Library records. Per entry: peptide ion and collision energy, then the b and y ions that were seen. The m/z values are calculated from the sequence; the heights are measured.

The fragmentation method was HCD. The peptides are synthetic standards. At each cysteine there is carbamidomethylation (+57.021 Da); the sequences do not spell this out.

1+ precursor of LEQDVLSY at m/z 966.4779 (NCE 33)
#1 productMz 182.081 rel_int 3 annotation y(1)
#2 productMz 243.134 rel_int 50 annotation b(2)
#3 productMz 269.113 rel_int 10 annotation y(2)
#4 productMz 371.193 rel_int 27 annotation b(3)
#5 productMz 382.197 rel_int 2 annotation y(3)
#6 productMz 486.219 rel_int 100 annotation b(4)
#7 productMz 585.288 rel_int 37 annotation b(5)
#8 productMz 698.372 rel_int 7 annotation b(6)

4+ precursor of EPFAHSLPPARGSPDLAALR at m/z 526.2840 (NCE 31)
#1 productMz 175.119 rel_int 14 annotation y(1)
#2 productMz 215.642 rel_int 3 annotation y(4)^2+
#3 productMz 272.184 rel_int 2 annotation y(5)^2+
#4 productMz 288.203 rel_int 12 annotation y(2)
#5 productMz 359.240 rel_int 42 annotation y(3)
#6 productMz 430.277 rel_int 50 annotation y(4)
#7 productMz 440.918 rel_int 24 annotation y(13)^3+
#8 productMz 528.301 rel_int 7 annotation y(10)^2+
#9 productMz 543.361 rel_int 18 annotation y(5)
#10 productMz 553.309 rel_int 4 annotation y(16)^3+
#11 productMz 558.286 rel_int 4 annotation b(16)^3+
#12 productMz 563.820 rel_int 6 annotation y(11)^2+
#13 productMz 576.988 rel_int 2 annotation y(17)^3+
#14 productMz 612.346 rel_int 100 annotation y(12)^2+
#15 productMz 626.011 rel_int 2 annotation y(18)^3+
#16 productMz 658.388 rel_int 3 annotation y(6)
#17 productMz 660.873 rel_int 84 annotation y(13)^2+
#18 productMz 717.415 rel_int 3 annotation y(14)^2+
#19 productMz 755.441 rel_int 2 annotation y(7)
#20 productMz 760.931 rel_int 9 annotation y(15)^2+
#21 productMz 780.384 rel_int 3 annotation b(15)^2+
#22 productMz 899.495 rel_int 2 annotation y(9)

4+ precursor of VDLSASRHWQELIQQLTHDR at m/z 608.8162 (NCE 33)
#1 productMz 175.119 rel_int 30 annotation y(1)
#2 productMz 214.106 rel_int 4 annotation y(3)^2+
#3 productMz 215.103 rel_int 45 annotation b(2)
#4 productMz 264.630 rel_int 15 annotation y(4)^2+
#5 productMz 290.146 rel_int 16 annotation y(2)
#6 productMz 427.205 rel_int 41 annotation y(3)
#7 productMz 437.214 rel_int 3 annotation b(11)^3+
#8 productMz 449.230 rel_int 5 annotation y(7)^2+
#9 productMz 505.773 rel_int 4 annotation y(8)^2+
#10 productMz 528.253 rel_int 100 annotation y(4)
#11 productMz 555.290 rel_int 17 annotation b(14)^3+
#12 productMz 562.315 rel_int 4 annotation y(9)^2+
#13 productMz 590.797 rel_int 23 annotation b(10)^2+
#14 productMz 641.337 rel_int 61 annotation y(5)
#15 productMz 649.670 rel_int 4 annotation y(15)^3+
#16 productMz 655.318 rel_int 58 annotation b(11)^2+
#17 productMz 673.349 rel_int 19 annotation y(16)^3+
#18 productMz 702.359 rel_int 52 annotation y(17)^3+
#19 productMz 711.860 rel_int 76 annotation b(12)^2+
#20 productMz 740.054 rel_int 32 annotation y(18)^3+
#21 productMz 768.402 rel_int 33 annotation b(13)^2+
#22 productMz 769.395 rel_int 63 annotation y(6)
#23 productMz 778.396 rel_int 41 annotation y(19)^3+
#24 productMz 832.431 rel_int 29 annotation b(14)^2+
#25 productMz 866.448 rel_int 17 annotation b(8)
#26 productMz 896.460 rel_int 6 annotation b(15)^2+
#27 productMz 897.454 rel_int 61 annotation y(7)
#28 productMz 1010.538 rel_int 27 annotation y(8)
#29 productMz 1053.035 rel_int 6 annotation y(17)^2+
#30 productMz 1123.622 rel_int 5 annotation y(9)
#31 productMz 1252.664 rel_int 4 annotation y(10)

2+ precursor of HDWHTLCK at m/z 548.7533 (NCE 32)
#1 productMz 147.113 rel_int 28 annotation y(1)
#2 productMz 253.093 rel_int 93 annotation b(2)
#3 productMz 288.619 rel_int 3 annotation b(4)^2+
#4 productMz 307.143 rel_int 100 annotation y(2)
#5 productMz 339.143 rel_int 30 annotation b(5)^2+
#6 productMz 395.685 rel_int 6 annotation b(6)^2+
#7 productMz 420.228 rel_int 20 annotation y(3)
#8 productMz 439.172 rel_int 30 annotation b(3)
#9 productMz 475.701 rel_int 23 annotation b(7)^2+
#10 productMz 480.224 rel_int 11 annotation y(7)^2+
#11 productMz 521.275 rel_int 37 annotation y(4)
#12 productMz 576.231 rel_int 12 annotation b(4)
#13 productMz 658.334 rel_int 25 annotation y(5)
#14 productMz 677.279 rel_int 16 annotation b(5)
#15 productMz 790.363 rel_int 21 annotation b(6)
#16 productMz 844.413 rel_int 53 annotation y(6)
#17 productMz 950.394 rel_int 11 annotation b(7)
#18 productMz 959.440 rel_int 56 annotation y(7)

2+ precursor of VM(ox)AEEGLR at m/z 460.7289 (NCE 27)
#1 productMz 175.119 rel_int 3 annotation y(1)
#2 productMz 247.111 rel_int 30 annotation b(2)
#3 productMz 318.148 rel_int 5 annotation b(3)
#4 productMz 345.224 rel_int 8 annotation y(3)
#5 productMz 411.195 rel_int 26 annotation y(7)^2+
#6 productMz 447.191 rel_int 2 annotation b(4)
#7 productMz 474.267 rel_int 12 annotation y(4)
#8 productMz 603.310 rel_int 17 annotation y(5)
#9 productMz 674.347 rel_int 100 annotation y(6)
#10 productMz 821.382 rel_int 16 annotation y(7)